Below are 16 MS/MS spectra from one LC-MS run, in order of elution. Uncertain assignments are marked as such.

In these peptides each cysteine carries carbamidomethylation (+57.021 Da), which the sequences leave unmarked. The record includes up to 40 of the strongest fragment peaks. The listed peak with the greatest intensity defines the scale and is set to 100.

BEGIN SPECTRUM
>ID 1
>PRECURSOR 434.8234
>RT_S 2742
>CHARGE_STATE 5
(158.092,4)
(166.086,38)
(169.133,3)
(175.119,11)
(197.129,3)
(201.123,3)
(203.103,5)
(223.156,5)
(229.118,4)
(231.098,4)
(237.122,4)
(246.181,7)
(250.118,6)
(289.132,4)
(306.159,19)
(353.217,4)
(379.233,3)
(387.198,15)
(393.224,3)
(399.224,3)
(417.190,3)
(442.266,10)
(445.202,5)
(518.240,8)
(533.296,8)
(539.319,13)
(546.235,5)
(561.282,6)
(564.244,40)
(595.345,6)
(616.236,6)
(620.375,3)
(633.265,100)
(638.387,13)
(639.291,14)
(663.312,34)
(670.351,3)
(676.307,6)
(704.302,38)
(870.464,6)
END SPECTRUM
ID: SKDNSQNYIHISIHSAEVK - good, 90%
Cleavages seen: 6 of 18 | Source protein: Complement C3 isoform X1 (LOC106564830, A0A1S3L7F1) | Position in protein: 446-464 | Neutral mass: 2169.081 Da
Interpreted peaks:
b3++: 166.086
y2+: 246.181
b4+: 445.202
y5+: 533.296
y6+: 670.351
y8+: 870.464
Likely interfering peptide: AKIEPVVEEMR [z=3] - y1+ 175.119, y2+ 306.159, b4+ 442.266, b5+ 539.319, y4+ 564.244, b6+ 638.387, y5+ 663.312

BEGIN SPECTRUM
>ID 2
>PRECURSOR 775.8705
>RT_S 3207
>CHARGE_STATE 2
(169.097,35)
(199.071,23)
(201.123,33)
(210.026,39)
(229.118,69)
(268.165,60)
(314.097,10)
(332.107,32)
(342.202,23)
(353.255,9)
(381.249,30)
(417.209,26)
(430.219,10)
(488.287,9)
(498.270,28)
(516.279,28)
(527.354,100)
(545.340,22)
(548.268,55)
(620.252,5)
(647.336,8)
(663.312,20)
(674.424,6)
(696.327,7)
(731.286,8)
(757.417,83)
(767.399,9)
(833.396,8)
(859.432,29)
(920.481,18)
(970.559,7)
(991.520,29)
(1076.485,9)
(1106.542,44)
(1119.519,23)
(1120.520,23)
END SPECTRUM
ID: DTDIDAYPDEKLR - firm, 99%
Cleavages seen: 6 of 12 | Source protein: Thrombospondin-4a (thbs4a, A0A1S3PF42) | Position in protein: 457-469 | Neutral mass: 1549.726 Da
Interpreted peaks:
b2-H2O+: 199.071
b3-H2O+: 314.097
b3+: 332.107
y4+: 545.340
y6+: 757.417
y7+: 920.481
y8+: 991.520
y9+: 1106.542

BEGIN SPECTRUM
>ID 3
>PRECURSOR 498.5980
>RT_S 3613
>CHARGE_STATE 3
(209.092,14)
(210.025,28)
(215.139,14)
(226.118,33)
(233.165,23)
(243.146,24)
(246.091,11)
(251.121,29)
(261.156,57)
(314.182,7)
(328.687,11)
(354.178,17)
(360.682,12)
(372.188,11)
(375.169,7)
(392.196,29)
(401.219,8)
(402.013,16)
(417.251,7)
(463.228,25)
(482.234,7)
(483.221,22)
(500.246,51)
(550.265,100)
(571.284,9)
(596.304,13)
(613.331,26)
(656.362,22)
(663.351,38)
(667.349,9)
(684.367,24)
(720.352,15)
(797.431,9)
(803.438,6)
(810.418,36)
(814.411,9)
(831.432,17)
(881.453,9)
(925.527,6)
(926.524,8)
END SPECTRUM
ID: NKEQIAFISAMNK - firm, 99%
Cleavages seen: 10 of 12 | Source protein: Complement C1q-like protein 2 (LOC106566219, A0A1S3LFG7) | Position in protein: 136-148 | Neutral mass: 1492.772 Da
Interpreted peaks:
b2-NH3+: 226.118
b2+: 243.146
internal MN: 246.091
y2+: 261.156
b3-H2O+: 354.178
b3+: 372.188
y3-NH3+: 375.169
y3+: 392.196
y4+: 463.228
b4-H2O+: 482.234
b4-NH3+: 483.221
b4+: 500.246
y5+: 550.265
b5-NH3+: 596.304
b5+: 613.331
y6+: 663.351
b6+: 684.367
a7+: 803.438
y7+: 810.418
b7-NH3+: 814.411
b7+: 831.432
y8+: 881.453

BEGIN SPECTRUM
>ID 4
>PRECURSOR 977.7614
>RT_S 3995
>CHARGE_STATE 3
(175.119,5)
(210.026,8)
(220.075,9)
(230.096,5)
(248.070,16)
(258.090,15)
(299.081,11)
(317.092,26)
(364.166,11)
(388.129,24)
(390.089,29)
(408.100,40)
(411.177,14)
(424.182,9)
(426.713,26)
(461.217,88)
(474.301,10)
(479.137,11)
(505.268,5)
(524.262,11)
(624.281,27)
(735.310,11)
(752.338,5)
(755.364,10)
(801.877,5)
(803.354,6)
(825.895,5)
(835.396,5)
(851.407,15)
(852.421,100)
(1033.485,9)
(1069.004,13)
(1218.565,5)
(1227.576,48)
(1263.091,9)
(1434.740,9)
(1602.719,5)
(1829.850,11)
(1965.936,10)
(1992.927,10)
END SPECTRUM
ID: CSCAPGYALGEDGRQCVAQVQYPCGK - good, 90%
Cleavages seen: 9 of 25 | Source protein: Coagulation factor VIIi (f7i, A0ABM3D8P3) | Position in protein: 148-173 | Neutral mass: 2930.262 Da
Interpreted peaks:
a2+: 220.075
internal PC-CO: 230.096
b2+: 248.070
internal PC: 258.090
y3+: 364.166
b3-H2O+: 390.089
b3+: 408.100
y4+: 461.217
b4+: 479.137
y5+: 624.281
y6-NH3+: 735.310
y6+: 752.338
y14++: 825.895
y7+: 851.407
y9-NH3+: 1033.485
y22-NH3++: 1218.565

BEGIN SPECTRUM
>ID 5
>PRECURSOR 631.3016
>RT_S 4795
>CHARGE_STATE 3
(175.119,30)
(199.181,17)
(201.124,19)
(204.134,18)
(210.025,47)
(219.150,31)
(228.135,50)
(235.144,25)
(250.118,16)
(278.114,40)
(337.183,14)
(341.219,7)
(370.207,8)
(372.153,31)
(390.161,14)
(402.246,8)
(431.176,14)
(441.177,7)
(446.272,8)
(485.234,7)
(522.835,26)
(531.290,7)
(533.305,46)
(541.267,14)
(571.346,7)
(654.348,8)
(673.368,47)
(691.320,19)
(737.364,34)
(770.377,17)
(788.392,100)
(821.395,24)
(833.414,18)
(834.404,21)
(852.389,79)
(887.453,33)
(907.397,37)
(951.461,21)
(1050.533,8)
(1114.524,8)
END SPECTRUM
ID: LPDSAVAVTMSECEVGAR - good, 90%
Cleavages seen: 6 of 17 | Source protein: Complement component C7 (c7b, A0A1S3LH18) | Position in protein: 777-794 | Neutral mass: 1890.883 Da
Interpreted peaks:
y1+: 175.119
y4+: 402.246
y5+: 531.290
b7+: 654.348
y6+: 691.320
y8+: 907.397

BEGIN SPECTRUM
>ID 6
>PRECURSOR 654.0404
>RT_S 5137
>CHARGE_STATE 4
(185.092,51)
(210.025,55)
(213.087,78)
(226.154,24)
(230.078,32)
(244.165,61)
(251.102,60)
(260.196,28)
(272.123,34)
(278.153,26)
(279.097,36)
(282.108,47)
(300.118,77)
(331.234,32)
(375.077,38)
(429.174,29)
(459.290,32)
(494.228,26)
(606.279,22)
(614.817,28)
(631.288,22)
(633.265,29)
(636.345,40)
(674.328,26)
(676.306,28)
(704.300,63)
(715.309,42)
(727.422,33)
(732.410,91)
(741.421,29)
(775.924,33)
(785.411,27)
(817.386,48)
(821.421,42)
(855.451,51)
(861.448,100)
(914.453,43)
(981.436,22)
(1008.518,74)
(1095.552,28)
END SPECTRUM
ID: RDMETALCLSHDFFCVHSEMK - good, 90%
Cleavages seen: 7 of 20 | Neutral mass: 2612.132 Da
Interpreted peaks:
y2+: 278.153
y4+: 494.228
y5+: 631.288
b5+: 633.265
a6+: 676.306
b6+: 704.300
b12++: 715.309
b7+: 817.386

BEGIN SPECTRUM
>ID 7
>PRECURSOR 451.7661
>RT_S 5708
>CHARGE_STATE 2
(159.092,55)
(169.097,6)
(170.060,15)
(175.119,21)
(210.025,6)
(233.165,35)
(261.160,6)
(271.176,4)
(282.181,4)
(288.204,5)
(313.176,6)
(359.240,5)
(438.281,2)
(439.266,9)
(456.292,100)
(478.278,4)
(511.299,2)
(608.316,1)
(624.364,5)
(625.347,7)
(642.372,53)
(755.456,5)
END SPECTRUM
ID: FLWPALR - firm, 99%
Cleavages seen: 6 of 6 | Source protein: Inter-alpha-trypsin inhibitor heavy chain H3 isoform X1 (LOC106583443, A0A1S3P657) | Position in protein: 846-852 | Neutral mass: 901.518 Da
Interpreted peaks:
immonium W: 159.092
internal PA: 169.097
y1+: 175.119
a2+: 233.165
b2+: 261.160
y2-NH3+: 271.176
internal PAL: 282.181
y2+: 288.204
y5-NH3++: 313.176
y3+: 359.240
y4-H2O+: 438.281
y4-NH3+: 439.266
y4+: 456.292
y5-NH3+: 625.347
y5+: 642.372
y6+: 755.456

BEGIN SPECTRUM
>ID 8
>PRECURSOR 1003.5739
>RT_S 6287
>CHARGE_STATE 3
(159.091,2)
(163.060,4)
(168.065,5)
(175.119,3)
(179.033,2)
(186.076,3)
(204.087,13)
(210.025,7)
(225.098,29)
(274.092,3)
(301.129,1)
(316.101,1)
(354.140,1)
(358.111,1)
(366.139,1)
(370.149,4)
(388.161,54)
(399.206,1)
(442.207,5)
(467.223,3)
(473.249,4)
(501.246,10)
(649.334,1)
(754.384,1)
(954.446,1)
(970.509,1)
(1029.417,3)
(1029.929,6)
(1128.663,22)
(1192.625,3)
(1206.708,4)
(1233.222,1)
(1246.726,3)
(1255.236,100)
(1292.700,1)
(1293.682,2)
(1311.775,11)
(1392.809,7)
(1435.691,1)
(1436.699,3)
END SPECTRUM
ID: SHYIPGVPLTVVVVVRLPNGSPAVGEPVR - good, 90%
Cleavages seen: 6 of 28 | Source protein: Complement C4 (LOC106573398, A0ABM3EVL7) | Position in protein: 369-397 | Neutral mass: 3007.700 Da
Interpreted peaks:
y1+: 175.119
b2+: 225.098
internal HY: 301.129
b3-H2O+: 370.149
b3+: 388.161
a4+: 473.249
b4+: 501.246
b7+: 754.384
y13+: 1292.700
y27++: 1392.809

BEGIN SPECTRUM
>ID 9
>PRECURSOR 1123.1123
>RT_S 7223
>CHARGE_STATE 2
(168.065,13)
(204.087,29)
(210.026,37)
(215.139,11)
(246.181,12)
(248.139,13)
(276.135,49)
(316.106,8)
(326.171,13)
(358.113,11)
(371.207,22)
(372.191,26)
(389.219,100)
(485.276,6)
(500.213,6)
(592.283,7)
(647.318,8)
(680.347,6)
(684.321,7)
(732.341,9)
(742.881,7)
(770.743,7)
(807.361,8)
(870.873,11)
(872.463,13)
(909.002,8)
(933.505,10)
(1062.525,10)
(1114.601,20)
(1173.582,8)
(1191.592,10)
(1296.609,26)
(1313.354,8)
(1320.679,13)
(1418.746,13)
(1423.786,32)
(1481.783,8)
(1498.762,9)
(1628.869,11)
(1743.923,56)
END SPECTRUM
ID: QFLLPDIVKEEGTWTLEVK - good, 90%
Cleavages seen: 7 of 18 | Source protein: Complement C3 (LOC106569365, A0A1S3LZ12) | Position in protein: 184-202 | Neutral mass: 2244.210 Da
Interpreted peaks:
internal TL: 215.139
y2+: 246.181
a2+: 248.139
b2+: 276.135
internal LPD: 326.171
b3-H2O+: 371.207
b3-NH3+: 372.191
b3+: 389.219
b4-NH3+: 485.276
y15++: 872.463
y8+: 933.505
precursor-NH3++: 1114.601
y10-H2O+: 1173.582
y10+: 1191.592
y12+: 1418.746
y14-H2O+: 1628.869
y15+: 1743.923

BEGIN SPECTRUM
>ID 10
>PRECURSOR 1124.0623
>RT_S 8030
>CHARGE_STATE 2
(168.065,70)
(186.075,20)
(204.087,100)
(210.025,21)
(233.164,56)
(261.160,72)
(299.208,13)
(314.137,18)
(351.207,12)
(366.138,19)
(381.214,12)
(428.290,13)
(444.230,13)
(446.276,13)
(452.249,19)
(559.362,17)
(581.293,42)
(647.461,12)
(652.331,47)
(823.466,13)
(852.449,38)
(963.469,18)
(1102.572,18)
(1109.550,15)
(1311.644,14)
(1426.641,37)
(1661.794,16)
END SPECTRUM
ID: LFVGGLSFDTTEQSLAEAFSK - good, 90%
Cleavages seen: 8 of 20 | Neutral mass: 2246.110 Da
Interpreted peaks:
a2+: 233.164
b2+: 261.160
y3+: 381.214
y4+: 452.249
y5+: 581.293
y6+: 652.331
y8+: 852.449
y10+: 1109.550
y12+: 1311.644

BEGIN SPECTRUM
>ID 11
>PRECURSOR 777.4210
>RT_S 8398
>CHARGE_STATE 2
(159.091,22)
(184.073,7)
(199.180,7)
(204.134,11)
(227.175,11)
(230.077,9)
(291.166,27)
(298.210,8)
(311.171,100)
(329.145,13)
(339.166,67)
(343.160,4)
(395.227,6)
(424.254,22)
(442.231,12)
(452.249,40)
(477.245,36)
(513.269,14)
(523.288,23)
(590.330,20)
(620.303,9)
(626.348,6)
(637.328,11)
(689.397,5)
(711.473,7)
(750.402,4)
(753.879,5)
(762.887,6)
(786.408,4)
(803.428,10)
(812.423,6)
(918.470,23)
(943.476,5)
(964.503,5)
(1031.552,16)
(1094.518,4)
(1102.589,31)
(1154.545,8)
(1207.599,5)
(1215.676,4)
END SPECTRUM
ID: [Gln->pyro-Glu]-QGGIIAIDNVLWSGK - firm, 99%
Cleavages seen: 9 of 14 | Neutral mass: 1552.827 Da
Interpreted peaks:
immonium W: 159.091
internal II-CO: 199.180
y2+: 204.134
internal II: 227.175
internal DN: 230.077
y3+: 291.166
internal IIA: 298.210
a4+: 311.171
internal DNV: 329.145
b4+: 339.166
internal IDN: 343.160
a5+: 424.254
internal IDNV: 442.231
b5+: 452.249
y4+: 477.245
b6+: 523.288
y5+: 590.330
y6+: 689.397
y7-NH3+: 786.408
y8+: 918.470
b10+: 964.503
y9+: 1031.552
y10+: 1102.589
y11+: 1215.676

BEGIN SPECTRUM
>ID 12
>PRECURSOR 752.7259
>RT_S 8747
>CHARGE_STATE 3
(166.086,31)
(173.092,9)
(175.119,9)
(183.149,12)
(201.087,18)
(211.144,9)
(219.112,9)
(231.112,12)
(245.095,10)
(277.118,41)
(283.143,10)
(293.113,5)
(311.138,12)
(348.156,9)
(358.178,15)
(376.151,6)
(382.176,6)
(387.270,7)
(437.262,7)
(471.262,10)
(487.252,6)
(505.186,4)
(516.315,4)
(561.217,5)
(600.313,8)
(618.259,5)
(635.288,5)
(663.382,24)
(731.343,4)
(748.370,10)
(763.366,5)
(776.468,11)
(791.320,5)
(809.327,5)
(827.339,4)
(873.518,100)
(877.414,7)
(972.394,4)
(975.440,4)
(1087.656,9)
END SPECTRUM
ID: YNPM[Oxidation]LIEYETLPIFELVR - firm, 99%
Cleavages seen: 10 of 17 | Source protein: Complement component C8 alpha chain (c8a, A0A1S3LZ65) | Position in protein: 483-500 | Neutral mass: 2255.156 Da
Interpreted peaks:
y1+: 175.119
internal LP-CO: 183.149
internal LP: 211.144
internal PM[Oxidation]: 245.095
internal FE: 277.118
internal EY: 293.113
internal PM[Oxidation]L: 358.178
y3+: 387.270
y7++: 437.262
internal PM[Oxidation]LI: 471.262
internal PIFE: 487.252
y4+: 516.315
b5-NH3+: 618.259
b5+: 635.288
y5+: 663.382
b6-NH3+: 731.343
b6+: 748.370
internal PM[Oxidation]LIEY: 763.366
y6+: 776.468
y7+: 873.518
b7+: 877.414
y9+: 1087.656

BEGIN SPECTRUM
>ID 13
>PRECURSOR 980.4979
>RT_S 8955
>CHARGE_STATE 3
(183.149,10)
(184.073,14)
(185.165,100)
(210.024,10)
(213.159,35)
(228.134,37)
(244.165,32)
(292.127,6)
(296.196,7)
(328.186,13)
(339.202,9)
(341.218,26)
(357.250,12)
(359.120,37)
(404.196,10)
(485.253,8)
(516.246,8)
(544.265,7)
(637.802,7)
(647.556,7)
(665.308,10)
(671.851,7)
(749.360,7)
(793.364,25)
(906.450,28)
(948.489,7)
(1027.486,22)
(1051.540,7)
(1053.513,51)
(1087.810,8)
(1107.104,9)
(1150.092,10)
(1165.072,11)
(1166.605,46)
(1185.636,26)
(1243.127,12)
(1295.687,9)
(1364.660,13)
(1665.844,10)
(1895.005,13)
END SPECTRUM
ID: VIDQDASGFIEVEELKLFLQNFCPK - good, 90%
Cleavages seen: 10 of 24 | Neutral mass: 2938.472 Da
Interpreted peaks:
a2+: 185.165
b2+: 213.159
y2+: 244.165
internal SGF: 292.127
b3+: 328.186
internal DQD: 359.120
y3+: 404.196
y5+: 665.308
y6+: 793.364
y7+: 906.450
y8+: 1053.513
y9+: 1166.605
y13+: 1665.844

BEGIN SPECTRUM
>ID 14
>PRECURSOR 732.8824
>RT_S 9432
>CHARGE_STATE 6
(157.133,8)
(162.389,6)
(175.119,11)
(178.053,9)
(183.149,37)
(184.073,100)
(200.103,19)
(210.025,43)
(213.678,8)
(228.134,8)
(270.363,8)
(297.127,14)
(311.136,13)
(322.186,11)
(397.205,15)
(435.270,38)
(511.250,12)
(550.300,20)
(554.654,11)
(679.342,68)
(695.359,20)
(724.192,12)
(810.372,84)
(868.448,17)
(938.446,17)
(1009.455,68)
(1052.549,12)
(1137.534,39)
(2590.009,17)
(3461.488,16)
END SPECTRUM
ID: LAPLADNMQAQLKPLAENMQAQLKPLVDNVQAQMEDLFR - tentative, 60%; anything else - tentative, 40%
Neutral mass: 4391.251 Da
Interpreted peaks:
a2+: 157.133
y1+: 175.119
internal QA: 200.103
internal VQ: 228.134
y2+: 322.186
internal PLAD: 397.205
y3+: 435.270
internal PLADN: 511.250
y4+: 550.300
y5+: 679.342
b7+: 695.359
y6+: 810.372
y7+: 938.446
y9+: 1137.534

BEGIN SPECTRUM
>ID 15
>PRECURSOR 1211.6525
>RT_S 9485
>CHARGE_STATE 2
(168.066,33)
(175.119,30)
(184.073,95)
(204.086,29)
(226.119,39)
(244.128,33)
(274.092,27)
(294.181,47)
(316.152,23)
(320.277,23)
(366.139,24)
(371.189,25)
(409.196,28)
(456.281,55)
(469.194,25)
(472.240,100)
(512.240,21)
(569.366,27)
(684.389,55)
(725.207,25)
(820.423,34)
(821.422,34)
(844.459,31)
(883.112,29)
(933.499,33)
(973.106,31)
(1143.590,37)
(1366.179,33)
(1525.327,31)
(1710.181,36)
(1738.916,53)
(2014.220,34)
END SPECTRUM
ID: LVKDLDPTTVMYLLSYIYFK - good, 90%
Cleavages seen: 7 of 19 | Neutral mass: 2421.290 Da
Interpreted peaks:
y2+: 294.181
b4+: 456.281
internal KDLD: 472.240
b5+: 569.366
b6+: 684.389
y6+: 820.423
y13++: 821.422
y7+: 933.499
y14+: 1738.916

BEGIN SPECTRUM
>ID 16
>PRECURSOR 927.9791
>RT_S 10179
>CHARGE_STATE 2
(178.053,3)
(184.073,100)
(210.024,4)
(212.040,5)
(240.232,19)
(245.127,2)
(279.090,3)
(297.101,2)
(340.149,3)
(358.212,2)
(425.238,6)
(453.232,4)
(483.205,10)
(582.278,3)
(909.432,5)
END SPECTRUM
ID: [Gln->pyro-Glu]-QIDIEIPIPFIAQLDM[Oxidation] - tentative, 60%; anything else - tentative, 40%
Neutral mass: 1853.944 Da
Interpreted peaks:
b3+: 340.149
a4+: 425.238
b4+: 453.232
b5+: 582.278

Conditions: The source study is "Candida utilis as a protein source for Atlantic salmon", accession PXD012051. The sample was obtained from Salmo salar. Conditions of this sample: material: blood plasma. Enzyme: trypsin. Note that the instrument was Q Exactive.